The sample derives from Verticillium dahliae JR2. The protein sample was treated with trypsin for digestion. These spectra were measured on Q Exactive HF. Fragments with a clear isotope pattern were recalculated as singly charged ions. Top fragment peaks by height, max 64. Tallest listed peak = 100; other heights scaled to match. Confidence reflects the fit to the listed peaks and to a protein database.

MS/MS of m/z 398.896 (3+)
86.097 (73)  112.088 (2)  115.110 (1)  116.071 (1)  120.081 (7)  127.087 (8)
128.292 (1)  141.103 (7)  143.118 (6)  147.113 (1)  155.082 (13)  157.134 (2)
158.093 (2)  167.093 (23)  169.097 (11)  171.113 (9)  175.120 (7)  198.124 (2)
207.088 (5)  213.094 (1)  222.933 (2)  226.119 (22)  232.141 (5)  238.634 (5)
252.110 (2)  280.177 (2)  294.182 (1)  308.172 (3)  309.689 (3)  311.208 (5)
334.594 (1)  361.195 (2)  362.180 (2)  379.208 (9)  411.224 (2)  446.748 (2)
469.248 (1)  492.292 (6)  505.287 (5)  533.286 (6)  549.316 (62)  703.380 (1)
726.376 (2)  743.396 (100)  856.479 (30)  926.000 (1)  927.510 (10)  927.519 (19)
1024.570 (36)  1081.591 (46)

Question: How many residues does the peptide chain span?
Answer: 11 residues.

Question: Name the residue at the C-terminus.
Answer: Residue: arginine (R).

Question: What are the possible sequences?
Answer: IGPALH(+57.02)GLFGR
Match confidence: 90%

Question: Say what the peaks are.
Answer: 175.12 [y1 +R], 232.14 [y2 +G], 379.21 [y3 +F], 492.29 [y4 +L], 549.32 [y5 +G], 743.40 [y6 +H(+57.02)], 856.48 [y7 +L], 927.52 [y8 +A], 1024.57 [y9 +P], 1081.59 [y10 +G], 171.11 [b2 +IG], 703.38 [b7], 158.09 [y1-17], 362.18 [y3-17], 726.38 [y6-17], 143.12 [a2], 127.09 [int. GP-28], 141.10 [int. PA-28], 155.08 [int. GP], 169.10 [int. PA], 226.12 [int. GPA], 252.11 [int. H(+57.02)G], 280.18 [int. LH(+57.02)-28], 308.17 [int. LH(+57.02)], 533.29 [int. PALH(+57.02)G], 86.10 [Imm-L/I], 112.09 [Imm-R-17], 120.08 [Imm-F]

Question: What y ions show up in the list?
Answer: y1, y2, y3, y4, y5, y6, y7, y8, y9 and y10.